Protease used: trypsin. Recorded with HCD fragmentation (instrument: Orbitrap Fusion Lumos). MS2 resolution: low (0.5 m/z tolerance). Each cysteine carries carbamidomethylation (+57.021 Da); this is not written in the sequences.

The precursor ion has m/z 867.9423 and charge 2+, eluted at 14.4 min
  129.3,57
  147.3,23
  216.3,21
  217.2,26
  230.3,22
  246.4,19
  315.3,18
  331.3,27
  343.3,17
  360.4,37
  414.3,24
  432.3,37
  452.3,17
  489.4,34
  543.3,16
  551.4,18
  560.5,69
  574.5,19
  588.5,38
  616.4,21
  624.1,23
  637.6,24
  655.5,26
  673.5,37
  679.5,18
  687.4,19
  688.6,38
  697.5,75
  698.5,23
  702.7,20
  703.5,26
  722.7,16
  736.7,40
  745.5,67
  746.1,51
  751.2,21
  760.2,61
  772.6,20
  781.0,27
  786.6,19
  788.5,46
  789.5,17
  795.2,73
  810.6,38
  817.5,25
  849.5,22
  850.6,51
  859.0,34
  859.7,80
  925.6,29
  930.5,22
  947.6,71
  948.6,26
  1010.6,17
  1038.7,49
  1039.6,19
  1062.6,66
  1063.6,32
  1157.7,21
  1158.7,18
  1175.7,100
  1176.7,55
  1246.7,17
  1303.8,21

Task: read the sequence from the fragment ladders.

The 2+ precursor at m/z 867.9423 corresponds to a neutral mass of 1733.870 Da.

y-ion series, C-terminus onward, starting at 19.018 (water plus a proton):
y1 147.3: +128.3 = K/Q
y2 246.4: +99.1 = V
y3 360.4: +114.0 = N
y4 489.4: +129.0 = E
y5 560.5: +71.1 = A
y6 697.5: +137.0 = H
y7 810.6: +113.1 = L/I
y8 947.6: +137.0 = H
y9 1062.6: +115.0 = D
y11 1303.8: +241.2 = tentatively K/Q + L/I, order unknown
MH+ minus the last y ion: 431.1 = a gap that this step does not resolve

b-ion series, N-terminus onward, starting at 1.007 (a proton):
b2 217.2: +216.2 = tentatively D + T, or E + S, order unknown
b3 331.3: +114.1 = N
b4 432.3: +101.0 = T
b6 673.5: +241.2 = tentatively K/Q + L/I, order unknown
b7 788.5: +115.0 = D
b8 925.6: +137.1 = H
b9 1038.7: +113.1 = L/I
b11 1246.7: +208.0 = tentatively A + H, order unknown

These singly charged ions give only part of the sequence: {216.2}NT{241.2}DHLHAENV(K/Q). L is written for L/I.

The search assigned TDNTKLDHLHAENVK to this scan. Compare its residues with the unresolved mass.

216.2 Da is TD, whose residues add up to 216.075.
241.2 Da is KL, whose residues add up to 241.179.
The whole peptide comes to 1733.870 Da, against 1733.870 measured.

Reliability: firm, 99%
What each peak is:
m/z 147.3: y1 +K
m/z 246.4: y2 +V
m/z 360.4: y3 +N
m/z 489.4: y4 +E
m/z 560.5: y5 +A
m/z 697.5: y6 +H
m/z 810.6: y7 +L
m/z 947.6: y8 +H
m/z 1062.6: y9 +D
m/z 1303.8: y11 +KL
m/z 760.2: y13++ +NT
m/z 817.5: y14++ +D
m/z 217.2: b2 +TD
m/z 331.3: b3 +N
m/z 432.3: b4 +T
m/z 673.5: b6 +KL
m/z 788.5: b7 +D
m/z 925.6: b8 +H
m/z 1038.7: b9 +L
m/z 1246.7: b11 +HA
m/z 624.1: b11++
m/z 688.6: b12++ +E
m/z 745.5: b13++ +N
m/z 795.2: b14++ +V
m/z 129.3: y1-H2O
m/z 343.3: y3-NH3
m/z 679.5: y6-H2O
m/z 414.3: b4-H2O
m/z 543.3: b5-NH3
m/z 655.5: b6-H2O
m/z 1010.6: a9
m/z 588.5: y10++ or b10++
m/z 1157.7: b10-H2O or y10-H2O
m/z 1175.7: y10 or b10
m/z 859.0: parent-H2O++
m/z 698.5: y6 isotope
m/z 789.5: b7 isotope
m/z 948.6: y8 isotope
m/z 1039.6: b9 isotope
m/z 1063.6: y9 isotope